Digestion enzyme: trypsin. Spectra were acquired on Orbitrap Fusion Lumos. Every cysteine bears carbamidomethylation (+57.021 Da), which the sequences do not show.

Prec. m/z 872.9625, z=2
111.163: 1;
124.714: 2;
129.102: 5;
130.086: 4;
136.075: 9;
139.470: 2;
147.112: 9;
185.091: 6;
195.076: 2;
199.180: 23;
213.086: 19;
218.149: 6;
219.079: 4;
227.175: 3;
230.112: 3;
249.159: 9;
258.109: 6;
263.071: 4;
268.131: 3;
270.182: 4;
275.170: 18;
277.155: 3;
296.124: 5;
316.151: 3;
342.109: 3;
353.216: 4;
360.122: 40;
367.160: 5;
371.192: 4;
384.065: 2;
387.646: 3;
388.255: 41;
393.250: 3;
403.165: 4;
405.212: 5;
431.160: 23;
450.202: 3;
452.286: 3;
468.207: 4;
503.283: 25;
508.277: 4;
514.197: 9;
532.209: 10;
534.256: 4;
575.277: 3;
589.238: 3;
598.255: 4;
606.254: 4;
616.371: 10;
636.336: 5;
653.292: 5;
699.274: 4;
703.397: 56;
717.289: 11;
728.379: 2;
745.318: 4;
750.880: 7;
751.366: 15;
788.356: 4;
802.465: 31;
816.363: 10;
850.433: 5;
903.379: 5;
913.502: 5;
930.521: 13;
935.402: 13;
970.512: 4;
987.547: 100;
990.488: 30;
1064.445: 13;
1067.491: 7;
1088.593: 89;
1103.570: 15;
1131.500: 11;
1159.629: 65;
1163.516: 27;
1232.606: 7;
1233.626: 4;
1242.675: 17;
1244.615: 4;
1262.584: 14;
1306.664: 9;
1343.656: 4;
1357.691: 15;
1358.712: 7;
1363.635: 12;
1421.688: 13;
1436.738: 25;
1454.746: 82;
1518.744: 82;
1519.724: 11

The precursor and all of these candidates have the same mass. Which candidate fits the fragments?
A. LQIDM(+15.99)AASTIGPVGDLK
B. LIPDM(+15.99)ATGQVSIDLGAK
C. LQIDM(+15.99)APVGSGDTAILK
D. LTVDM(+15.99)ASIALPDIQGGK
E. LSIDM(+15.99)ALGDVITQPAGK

B. Match counts for b and y ions: 1 for A, 16 for B, 1 for C, 1 for D and 2 for E.

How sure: almost certain
Ions assigned:
987.547 → y10
1088.593 → y11
1454.746 → y15-CH4SO
1518.744 → y15
1159.629 → y12
703.397 → y7
388.255 → y4
360.122 → int PDM(+15.99)
802.465 → y8
503.283 → y5
199.180 → a2
431.160 → int PDM(+15.99)A
213.086 → int PD
275.170 → y3
751.366 → y15-NH3^2
1357.691 → y14-CH4SO
930.521 → y9
1421.688 → y14
616.371 → y6
532.209 → int PDM(+15.99)AT
1306.664 → y13
147.112 → y1
218.149 → y2
185.091 → int PD-CO
913.502 → y9-NH3
129.102 → y1-H2O
219.079 → int M(+15.99)A
263.071 → int DM(+15.99)
970.512 → y10-NH3
130.086 → y1-NH3
230.112 → int ATG
316.151 → int SID
227.175 → b2